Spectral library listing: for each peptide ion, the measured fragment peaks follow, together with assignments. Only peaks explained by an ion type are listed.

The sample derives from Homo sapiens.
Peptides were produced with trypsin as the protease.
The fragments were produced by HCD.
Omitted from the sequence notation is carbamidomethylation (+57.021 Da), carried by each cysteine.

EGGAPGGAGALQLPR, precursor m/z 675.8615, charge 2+
101.071 86 Q immonium
155.082 68 internal-PG
169.061 53 b2-H2O
175.119 55 y1
212.102 71 internal-PGG
226.082 51 b3-H2O
226.119 42 internal-GAP
244.093 231 b3
255.145 67 y2-NH3
272.172 133 y2
283.141 102 internal-GGAP
287.134 106 a4
297.119 46 b4-H2O
315.131 90 b4
385.254 69 y3
411.197 47 internal-PGGAGA
513.312 46 y4
518.799 999 y11 2+
554.315 43 y12 2+
626.398 101 y5
754.458 183 y7
825.499 63 y8
882.519 121 y9
939.538 277 y10
1036.589 663 y11
Certainty: confident